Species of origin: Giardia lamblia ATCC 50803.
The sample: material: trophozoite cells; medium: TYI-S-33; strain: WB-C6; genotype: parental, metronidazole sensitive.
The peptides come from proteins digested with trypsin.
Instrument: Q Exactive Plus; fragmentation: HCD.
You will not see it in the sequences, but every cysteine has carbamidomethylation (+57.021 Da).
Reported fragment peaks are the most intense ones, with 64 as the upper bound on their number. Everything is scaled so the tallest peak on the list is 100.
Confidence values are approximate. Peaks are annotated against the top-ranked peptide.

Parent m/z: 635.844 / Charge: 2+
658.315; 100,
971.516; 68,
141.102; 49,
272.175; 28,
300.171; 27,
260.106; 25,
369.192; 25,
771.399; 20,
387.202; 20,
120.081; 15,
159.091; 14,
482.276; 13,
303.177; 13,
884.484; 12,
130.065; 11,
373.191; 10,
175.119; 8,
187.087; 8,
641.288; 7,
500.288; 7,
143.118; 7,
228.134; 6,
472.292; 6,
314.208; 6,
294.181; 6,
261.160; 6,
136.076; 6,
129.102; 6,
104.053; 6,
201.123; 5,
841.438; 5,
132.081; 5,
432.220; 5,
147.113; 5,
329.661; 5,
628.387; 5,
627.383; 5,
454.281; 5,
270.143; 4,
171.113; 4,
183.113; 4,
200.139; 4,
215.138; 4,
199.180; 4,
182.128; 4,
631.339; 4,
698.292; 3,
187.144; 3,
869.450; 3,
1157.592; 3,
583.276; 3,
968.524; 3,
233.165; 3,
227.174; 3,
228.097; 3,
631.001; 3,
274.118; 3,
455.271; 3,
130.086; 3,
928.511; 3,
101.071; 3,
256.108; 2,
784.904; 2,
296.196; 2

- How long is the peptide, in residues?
  10 residues.

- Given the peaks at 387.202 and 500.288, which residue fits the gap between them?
  The spacing comes out at 113.086. That corresponds to leucine or isoleucine (L/I), residue mass 113.084.

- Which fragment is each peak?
  y1 (175.12), y2 (303.18), y3 (432.22), y5 (658.32), y5(2+) (329.66), y6 (771.40), y7 (884.48), y8 (971.52), y9 (1157.59), b2 (300.17), b3 (387.20), b4 (500.29), y5-17 (641.29), b3-18 (369.19), b4-18 (482.28), a2 (272.18), a4 (472.29), int(SL-18) (183.11), int(LI-28) (199.18), int(SL) (201.12), int(LI) (227.17), int(WS-18) (256.11), int(WS) (274.12), int(SLI-18) (296.20), int(SLI) (314.21), imm. Q (101.07), imm. W (159.09)

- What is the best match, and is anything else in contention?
  IWSLIPEEQR
Confidence: 99%